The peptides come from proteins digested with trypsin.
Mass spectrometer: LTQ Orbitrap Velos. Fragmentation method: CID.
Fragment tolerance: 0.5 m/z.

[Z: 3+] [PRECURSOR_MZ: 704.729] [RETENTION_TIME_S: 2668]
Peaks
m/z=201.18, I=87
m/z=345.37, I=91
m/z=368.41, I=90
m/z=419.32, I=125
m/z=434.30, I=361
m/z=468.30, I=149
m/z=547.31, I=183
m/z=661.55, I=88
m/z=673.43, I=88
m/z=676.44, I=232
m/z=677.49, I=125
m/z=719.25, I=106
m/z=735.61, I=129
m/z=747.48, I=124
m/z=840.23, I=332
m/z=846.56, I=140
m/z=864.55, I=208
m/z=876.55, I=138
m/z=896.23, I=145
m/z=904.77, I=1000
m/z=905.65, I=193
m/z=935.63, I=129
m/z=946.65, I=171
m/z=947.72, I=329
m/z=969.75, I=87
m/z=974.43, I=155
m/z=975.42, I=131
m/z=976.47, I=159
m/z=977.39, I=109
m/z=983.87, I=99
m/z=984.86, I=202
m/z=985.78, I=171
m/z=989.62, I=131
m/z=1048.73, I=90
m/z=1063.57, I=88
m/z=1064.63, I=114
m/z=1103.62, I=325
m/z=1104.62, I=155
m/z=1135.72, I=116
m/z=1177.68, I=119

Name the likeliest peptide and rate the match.
[iTRAQ8plex]-ELETSLAEAEK[iTRAQ8plex]QR (confidence 99%)

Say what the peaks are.
y3+ = 735.61 | y3++ = 368.41 | y5+ = 935.63 | y5++ = 468.30 | y6+ = 1064.63 | y7+ = 1135.72 | y10++ = 719.25 | y12++ = 840.23 | b1+ = 434.30 | b2+ = 547.31 | b3+ = 676.44 | b7+ = 1048.73 | b8+ = 1177.68 | b12++ = 969.75 | y4-H2O+ or b5-H2O+ = 846.56 | y4+ or b5+ = 864.55 | b3+ isotope = 677.49

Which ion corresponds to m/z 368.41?
m/z 368.41 = y3++; the last 3 residues (KQR), charge 2+.

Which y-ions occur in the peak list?
y3, y5, y6, y7, y10 and y12.

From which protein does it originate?
Golgin B1 (Golgb1, G3V6A8, Rattus norvegicus), residues 760 to 772.

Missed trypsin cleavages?
1: after K11.